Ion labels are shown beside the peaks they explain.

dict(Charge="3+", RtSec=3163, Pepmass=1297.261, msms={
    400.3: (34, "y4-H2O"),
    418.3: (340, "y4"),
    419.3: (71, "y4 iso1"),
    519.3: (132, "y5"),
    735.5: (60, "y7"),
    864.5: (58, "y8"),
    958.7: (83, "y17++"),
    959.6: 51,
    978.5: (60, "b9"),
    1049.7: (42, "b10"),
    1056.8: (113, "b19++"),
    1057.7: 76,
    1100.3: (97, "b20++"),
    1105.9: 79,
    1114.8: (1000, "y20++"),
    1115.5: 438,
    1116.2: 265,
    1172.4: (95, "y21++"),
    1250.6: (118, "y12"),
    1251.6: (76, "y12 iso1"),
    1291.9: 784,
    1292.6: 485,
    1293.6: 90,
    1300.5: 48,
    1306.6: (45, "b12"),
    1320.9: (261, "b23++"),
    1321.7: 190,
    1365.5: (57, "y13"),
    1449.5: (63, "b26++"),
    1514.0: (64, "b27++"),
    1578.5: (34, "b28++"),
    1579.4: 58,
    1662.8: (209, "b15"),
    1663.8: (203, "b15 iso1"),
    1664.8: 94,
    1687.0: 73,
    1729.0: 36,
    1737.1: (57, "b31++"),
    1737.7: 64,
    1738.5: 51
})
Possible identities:
1. RVTFSATSQAQELQDPSQHSYYDSGLEESETPSSK [strong]
Modified residues: none
Chemical formula: C164H249N45O65
Share of listed intensity explained: 54%
Backbone bonds with an ion: 15 of 34
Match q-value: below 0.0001
Residues whose order the peaks leave open: R1-Q9, Q11-E12, L13-Q14, P16-Q18, S24-L26, S29-E30, P32-K35

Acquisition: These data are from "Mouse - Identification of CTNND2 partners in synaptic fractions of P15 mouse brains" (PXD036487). Organism of origin: Mus musculus. Conditions of this sample: strain: Swiss; material: brain synaptic membrane fraction; time: postnatal day 15. Enzymatic digestion was performed using trypsin. The peptide ions were fragmented by HCD; the mass spectrometer was Orbitrap Fusion. Expect fragment mass errors of up to 0.5 m/z.